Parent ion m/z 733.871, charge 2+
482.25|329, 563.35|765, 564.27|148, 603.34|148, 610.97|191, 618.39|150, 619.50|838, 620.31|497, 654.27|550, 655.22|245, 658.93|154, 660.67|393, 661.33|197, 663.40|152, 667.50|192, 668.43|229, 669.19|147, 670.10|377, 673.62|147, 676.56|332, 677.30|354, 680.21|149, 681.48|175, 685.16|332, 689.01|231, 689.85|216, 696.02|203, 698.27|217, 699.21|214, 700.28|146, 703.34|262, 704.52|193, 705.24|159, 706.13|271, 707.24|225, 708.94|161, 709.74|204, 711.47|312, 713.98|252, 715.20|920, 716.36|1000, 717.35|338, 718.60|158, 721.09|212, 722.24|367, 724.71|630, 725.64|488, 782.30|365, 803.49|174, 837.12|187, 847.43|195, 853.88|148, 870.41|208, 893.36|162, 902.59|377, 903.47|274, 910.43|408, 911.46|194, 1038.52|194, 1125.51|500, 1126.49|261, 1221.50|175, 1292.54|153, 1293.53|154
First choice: DILSQQQGDHVAR
Conf.: very strong, 99%
Close rivals: none found
PTMs: none; Theoretical neutral mass: 1465.7274 Da; Share of listed intensity explained: 30%; Organism: Mus musculus; Measured neutral mass: 1465.727 Da; Order not shown by the fragments: H10-V11
Matched peaks:
482.25	y4
654.27	y6
782.30	y7
910.43	y8
1038.52	y9
1125.51	y10
563.35	y10^2
676.56	y12^2
870.41	b8
1221.50	b11
1292.54	b12
893.36	y8-NH3
724.71	precursor-H2O^2
655.22	y6 iso1
911.46	y8 iso1
1126.49	y10 iso1
1293.53	b12 iso1

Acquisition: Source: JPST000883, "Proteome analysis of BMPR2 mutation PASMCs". The sample under study is from Mus musculus. Conditions of this sample: material: pulmonary artery smooth muscle cells; genotype: BMPR2 mutant, PERK conditional knockout; treatment: hypoxia. Protease used: trypsin. Mass spectrometer: Orbitrap Fusion ETD. Expect fragment mass errors of up to 0.5 m/z.